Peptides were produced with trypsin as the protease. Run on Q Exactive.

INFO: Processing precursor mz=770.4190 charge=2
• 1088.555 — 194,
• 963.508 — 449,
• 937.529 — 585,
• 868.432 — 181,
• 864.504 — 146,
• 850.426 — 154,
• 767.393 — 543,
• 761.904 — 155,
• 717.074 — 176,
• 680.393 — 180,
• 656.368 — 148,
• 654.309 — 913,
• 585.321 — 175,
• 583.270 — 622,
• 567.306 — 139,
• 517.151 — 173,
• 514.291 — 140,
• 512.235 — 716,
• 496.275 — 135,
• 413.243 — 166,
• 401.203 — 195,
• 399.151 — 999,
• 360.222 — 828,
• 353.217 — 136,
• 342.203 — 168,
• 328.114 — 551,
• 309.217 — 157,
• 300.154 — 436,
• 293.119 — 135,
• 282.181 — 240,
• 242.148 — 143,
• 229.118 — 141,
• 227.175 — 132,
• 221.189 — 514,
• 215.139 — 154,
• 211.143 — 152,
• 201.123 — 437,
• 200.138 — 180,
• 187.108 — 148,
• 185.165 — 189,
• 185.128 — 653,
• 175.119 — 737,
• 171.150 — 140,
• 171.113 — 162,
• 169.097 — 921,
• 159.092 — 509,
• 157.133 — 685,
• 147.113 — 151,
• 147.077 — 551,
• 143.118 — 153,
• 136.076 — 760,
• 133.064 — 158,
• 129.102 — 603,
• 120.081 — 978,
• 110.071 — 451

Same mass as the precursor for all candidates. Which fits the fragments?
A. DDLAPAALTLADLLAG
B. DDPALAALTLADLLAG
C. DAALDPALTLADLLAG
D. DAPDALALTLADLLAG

Option B. b and y ions with a match: 6 for A, 8 for B, 5 for C and 6 for D.

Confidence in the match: 0.99
Labelled peaks:
147.08: y2+
242.15: y3-H2O+
282.18: internal PAL
300.15: internal LAD
328.11: b3+
342.20: internal DLL
353.22: internal PALA
399.15: b4+
401.20: internal TLAD
512.24: b5+
583.27: b6+
654.31: b7+
761.90: prec-NH3++
767.39: b8+
850.43: b9-H2O+
868.43: b9+
963.51: b10-H2O+